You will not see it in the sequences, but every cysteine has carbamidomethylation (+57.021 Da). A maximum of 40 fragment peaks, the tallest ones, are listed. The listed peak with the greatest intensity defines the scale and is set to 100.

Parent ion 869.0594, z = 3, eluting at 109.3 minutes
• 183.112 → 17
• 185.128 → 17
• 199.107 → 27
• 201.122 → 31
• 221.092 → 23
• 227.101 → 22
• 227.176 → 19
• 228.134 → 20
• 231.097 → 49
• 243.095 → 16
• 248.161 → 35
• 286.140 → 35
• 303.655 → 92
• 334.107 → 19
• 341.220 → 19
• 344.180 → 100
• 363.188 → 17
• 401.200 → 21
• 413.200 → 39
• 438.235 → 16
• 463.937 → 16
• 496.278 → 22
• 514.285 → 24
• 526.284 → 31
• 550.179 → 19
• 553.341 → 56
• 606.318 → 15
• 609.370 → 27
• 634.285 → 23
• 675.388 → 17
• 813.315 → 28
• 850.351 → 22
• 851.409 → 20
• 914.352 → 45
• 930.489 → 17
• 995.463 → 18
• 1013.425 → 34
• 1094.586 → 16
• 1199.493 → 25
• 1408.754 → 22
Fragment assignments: 248.161 y2 +TK, 363.188 y3 +D, 813.315 y7, 914.352 y8 +T, 1013.425 y9 +V, 1199.493 y11 +GE, 221.092 b2 +YG, 930.489 b9, 634.285 y6-CH4SO
Candidates, best first:
1. YGLPDSLAILSEM[Oxidation]GEVTDGM[Oxidation]MDTK (toss-up)
2. YGLPDSLAILSEM[Oxidation]GEVTDGMM[Oxidation]DTK (toss-up)
The fragments leave the site open.
Organism: Homo sapiens

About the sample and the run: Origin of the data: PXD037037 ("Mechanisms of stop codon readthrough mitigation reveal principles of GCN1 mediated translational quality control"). Organisms in this study: Caenorhabditis elegans and Homo sapiens. The peptides result from digestion with trypsin. Instrument and fragmentation method: Q Exactive HF, HCD.